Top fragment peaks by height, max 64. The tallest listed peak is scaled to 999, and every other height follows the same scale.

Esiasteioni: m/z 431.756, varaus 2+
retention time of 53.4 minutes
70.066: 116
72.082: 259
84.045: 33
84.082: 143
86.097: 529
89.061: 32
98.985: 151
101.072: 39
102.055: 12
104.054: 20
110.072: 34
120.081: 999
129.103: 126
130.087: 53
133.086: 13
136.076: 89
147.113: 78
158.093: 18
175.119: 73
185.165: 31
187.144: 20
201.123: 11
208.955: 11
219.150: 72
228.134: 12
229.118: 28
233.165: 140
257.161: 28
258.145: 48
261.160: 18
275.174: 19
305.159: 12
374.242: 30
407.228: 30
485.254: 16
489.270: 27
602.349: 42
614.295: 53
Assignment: FLIDVQK
Estimated probability: 99%
Intensity explained: 77%
Neutral mass: 861.497 Da
Residues the ladder does not order: F1-L2
Interpreted peaks:
147.11: y1
275.17: y2
602.35: y5
261.16: b2
374.24: b3
489.27: b4
129.10: y1-H2O
130.09: y1-NH3
257.16: y2-H2O
258.15: y2-NH3
233.17: a2
201.12: ID-CO internal
228.13: VQ internal
229.12: ID internal
72.08: Imm-V
84.05: Imm-Q-NH3
84.08: Imm-K-NH3
86.10: Imm-L/I
101.07: Imm-Q
120.08: Imm-F

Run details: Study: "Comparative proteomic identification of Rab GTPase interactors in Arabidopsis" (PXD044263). Species of origin: Arabidopsis thaliana. Recorded for this sample: strain: Col-0; material: roots; treatment: naphthyl acetic acid; dose: 5 µM; time: 3 days after treatment (17 days growth); medium: 0.3x Murashige and Skoog, 1% sucrose, liquid; extract: anti-GFP co-immunoprecipitation of crosslinked microsomes. Protein digestion was performed with trypsin. Analysis was carried out on Q Exactive.